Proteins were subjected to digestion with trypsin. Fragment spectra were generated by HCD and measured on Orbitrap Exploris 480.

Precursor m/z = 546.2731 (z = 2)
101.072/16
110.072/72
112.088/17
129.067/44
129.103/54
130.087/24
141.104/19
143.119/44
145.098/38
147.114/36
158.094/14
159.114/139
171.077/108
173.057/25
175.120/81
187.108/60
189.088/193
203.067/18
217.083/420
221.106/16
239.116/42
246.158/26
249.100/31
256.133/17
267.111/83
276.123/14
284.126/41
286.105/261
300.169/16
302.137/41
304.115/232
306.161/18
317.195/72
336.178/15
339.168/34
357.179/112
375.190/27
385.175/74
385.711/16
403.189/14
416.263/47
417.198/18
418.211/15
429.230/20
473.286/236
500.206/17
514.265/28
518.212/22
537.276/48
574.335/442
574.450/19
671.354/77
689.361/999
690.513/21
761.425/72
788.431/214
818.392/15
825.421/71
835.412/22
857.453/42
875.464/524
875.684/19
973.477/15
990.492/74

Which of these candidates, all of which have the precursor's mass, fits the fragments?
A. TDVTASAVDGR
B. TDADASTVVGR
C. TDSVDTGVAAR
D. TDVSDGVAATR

Chosen: C (TDSVDTGVAAR).

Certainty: 0.99
Assignments:
175.120,y1
246.158,y2
317.195,y3
416.263,y4
473.286,y5
574.335,y6
689.361,y7
788.431,y8
875.464,y9
990.492,y10
217.083,b2
304.115,b3
403.189,b4
518.212,b5
158.094,y1-17
300.169,y3-17
671.354,y7-18
336.178,y7-18^2
385.711,y8-18^2
857.453,y9-18
429.230,y9-18^2
286.105,b3-18
385.175,b4-18
500.206,b5-18
189.088,a2
276.123,a3
375.190,a4
159.114,internal-SV-28
187.108,internal-SV
203.067,internal-DS
284.126,internal-DSV-18
302.137,internal-DSV
112.088,R-17 immonium